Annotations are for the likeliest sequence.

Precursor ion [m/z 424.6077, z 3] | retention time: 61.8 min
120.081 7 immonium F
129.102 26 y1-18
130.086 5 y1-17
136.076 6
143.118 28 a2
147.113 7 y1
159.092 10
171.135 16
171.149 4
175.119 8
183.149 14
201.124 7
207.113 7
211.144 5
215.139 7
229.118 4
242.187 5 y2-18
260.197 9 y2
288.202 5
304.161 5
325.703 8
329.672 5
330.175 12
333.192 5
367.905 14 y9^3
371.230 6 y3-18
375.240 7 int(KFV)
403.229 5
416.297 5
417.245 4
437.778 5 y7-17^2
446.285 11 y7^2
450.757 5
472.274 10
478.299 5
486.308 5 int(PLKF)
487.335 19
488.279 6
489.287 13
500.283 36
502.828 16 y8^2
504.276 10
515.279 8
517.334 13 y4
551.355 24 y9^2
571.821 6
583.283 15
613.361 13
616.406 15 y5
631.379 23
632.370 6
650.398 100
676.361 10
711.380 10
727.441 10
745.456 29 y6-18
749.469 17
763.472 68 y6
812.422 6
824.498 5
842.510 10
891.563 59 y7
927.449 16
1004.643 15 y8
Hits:
1. AVPLKFVKEIK (99%)
Formula: C62H106N14O14
Calculated monoisotopic mass: 1270.8013 Da
Precursor mass error: -0.0 ppm
Share of listed intensity explained: 43%

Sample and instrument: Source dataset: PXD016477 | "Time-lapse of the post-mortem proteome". The sample was sourced from Mus musculus. Sample details: strain: CBB6F1; material: mandible (dentary); genotype: wild type; treatment: post-mortem at 21 °C; time: 24 h post-mortem. Enzyme used for proteolysis: trypsin. Spectra from Q Exactive.